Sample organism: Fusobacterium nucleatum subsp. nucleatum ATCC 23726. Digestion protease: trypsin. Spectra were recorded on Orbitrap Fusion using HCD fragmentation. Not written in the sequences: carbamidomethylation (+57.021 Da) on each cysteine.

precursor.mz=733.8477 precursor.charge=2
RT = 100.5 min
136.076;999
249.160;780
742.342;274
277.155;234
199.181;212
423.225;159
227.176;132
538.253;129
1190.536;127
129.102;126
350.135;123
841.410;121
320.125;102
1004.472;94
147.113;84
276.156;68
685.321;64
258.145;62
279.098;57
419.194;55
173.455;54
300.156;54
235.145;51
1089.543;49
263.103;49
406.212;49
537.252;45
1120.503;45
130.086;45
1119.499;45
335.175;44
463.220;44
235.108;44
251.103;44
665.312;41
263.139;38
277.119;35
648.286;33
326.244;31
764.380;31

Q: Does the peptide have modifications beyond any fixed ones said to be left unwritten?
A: No, there is none to report.

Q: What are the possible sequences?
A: YLADYVGFDFEK 99%

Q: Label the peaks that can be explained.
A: 136.076 imm. Y | 249.160 a2 | 742.342 y6 | 277.155 b2 | 423.225 y3 | 538.253 y4 | 1190.536 y10 | 129.102 y1-H2O | 350.135 internal-ADY | 841.410 y7 | 320.125 internal-GFD | 1004.472 y8 | 147.113 y1 | 276.156 y2 | 685.321 y5 | 258.145 y2-H2O | 279.098 internal-DY | 419.194 internal-VGFD | 300.156 internal-LAD | 235.145 internal-YV-CO | 263.103 internal-FD | 1120.503 y9 iso1 | 130.086 y1-NH3 | 1119.499 y9 | 463.220 b4 | 235.108 internal-FD-CO | 251.103 internal-DY-CO | 263.139 internal-YV | 277.119 internal-FE
Probably co-isolated: LIVVNSLKDEPDIVQMAGMK, charge 3, m/z 734.06; its peaks: 227.176 b2 | 326.244 b3 | 335.175 y3 | 406.212 y4 | 537.252 y5 | 665.312 y6 | 764.380 y7 | 1089.543 y10